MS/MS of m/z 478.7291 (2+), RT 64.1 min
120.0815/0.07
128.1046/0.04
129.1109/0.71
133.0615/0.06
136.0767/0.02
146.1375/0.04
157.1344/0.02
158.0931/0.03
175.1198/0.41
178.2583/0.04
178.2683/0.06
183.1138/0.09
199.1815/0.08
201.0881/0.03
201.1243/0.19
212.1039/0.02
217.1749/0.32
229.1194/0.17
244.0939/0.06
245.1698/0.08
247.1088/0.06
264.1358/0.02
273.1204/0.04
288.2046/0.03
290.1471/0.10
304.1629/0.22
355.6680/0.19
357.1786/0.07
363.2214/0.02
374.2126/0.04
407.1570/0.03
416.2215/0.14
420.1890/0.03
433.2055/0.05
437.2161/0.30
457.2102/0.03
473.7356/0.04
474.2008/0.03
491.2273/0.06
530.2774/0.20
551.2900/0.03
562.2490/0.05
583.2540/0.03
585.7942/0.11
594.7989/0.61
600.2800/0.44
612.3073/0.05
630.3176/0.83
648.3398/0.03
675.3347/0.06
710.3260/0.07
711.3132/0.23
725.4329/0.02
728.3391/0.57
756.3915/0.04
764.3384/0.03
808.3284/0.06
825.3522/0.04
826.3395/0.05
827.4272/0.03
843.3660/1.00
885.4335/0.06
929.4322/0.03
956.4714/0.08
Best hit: IDQYFDR
ID confidence: 99%
Elemental formula: C43H61N11O14
Calculated mass: 955.4399 Da
Explained intensity: 47%
Backbone bonds with an ion: 6 of 6
Residues the ladder does not order: none
Fragment annotation: 843.3660: y6, 728.3391: y5, 600.2800: y4, 175.1198: y1, 437.2161: y3, 711.3132: y5-NH3, 355.6680: y5-H2O²⁺, 201.1243: a2, 229.1194: b2, 290.1471: y2, 120.0815: Imm-F, 357.1786: b3, 710.3260: y5-H2O, 244.0939: internal DQ, 826.3395: y6-NH3, 825.3522: y6-H2O, 273.1204: y2-NH3, 158.0931: y1-NH3, 420.1890: y3-NH3, 407.1570: internal DQY, 583.2540: y4-NH3, 136.0767: Imm-Y

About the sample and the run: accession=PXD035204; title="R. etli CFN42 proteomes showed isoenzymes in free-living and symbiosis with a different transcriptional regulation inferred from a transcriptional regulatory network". Sample source (organism): Rhizobium etli CFN 42. The sample: strain: CFN42; material: bacteroids from root nodules; setting: symbiosis with Phaseolus vulgaris; time: 18 days post-inoculation. Proteolytic enzyme: trypsin. Setup: LTQ, HCD.